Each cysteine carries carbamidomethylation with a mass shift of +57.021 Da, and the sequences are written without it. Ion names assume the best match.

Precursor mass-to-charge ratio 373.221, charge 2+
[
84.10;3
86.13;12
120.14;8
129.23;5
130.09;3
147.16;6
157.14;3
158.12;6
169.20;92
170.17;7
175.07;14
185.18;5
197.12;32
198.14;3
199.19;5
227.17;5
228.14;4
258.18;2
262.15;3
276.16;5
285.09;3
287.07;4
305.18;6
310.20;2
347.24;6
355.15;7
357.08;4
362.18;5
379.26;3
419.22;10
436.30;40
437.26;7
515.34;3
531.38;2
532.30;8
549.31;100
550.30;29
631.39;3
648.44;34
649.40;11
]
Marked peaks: 86.13: Imm-L/I; 120.14: Imm-F; 157.14: y(1)-H2O; 158.12: y(1)-NH3; 169.20: a(2); 175.07: y(1); 197.12: b(2); 305.18: y(2)-NH3; 310.20: b(3); 362.18: y(3)-NH3; 379.26: y(3); 419.22: y(4)-NH3; 436.30: y(4); 437.26: y(4) isotope; 532.30: y(5)-NH3; 549.31: y(5); 550.30: y(5) isotope; 631.39: y(6)-NH3; 648.44: y(6); 649.40: y(6) isotope
Best match: PVLGGFR
Posterior probability: 99%
Modified residues: none; Elemental formula: C35H56N10O8; Bonds covered: 5 of 6; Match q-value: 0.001; Protein match: Protein kinase C and casein kinase substrate in neurons protein 3 (PACSIN3, Q9UKS6); Residues the ladder does not order: G5-F6

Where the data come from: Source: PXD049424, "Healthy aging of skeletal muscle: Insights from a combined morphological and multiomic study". Source organism: Homo sapiens. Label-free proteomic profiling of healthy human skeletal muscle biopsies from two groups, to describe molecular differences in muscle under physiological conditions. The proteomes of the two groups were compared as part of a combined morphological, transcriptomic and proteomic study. The digesting enzyme was trypsin. Tandem mass spectra were obtained on Orbitrap Fusion Lumos by means of HCD fragmentation. MS2 resolution: low (0.5 m/z tolerance).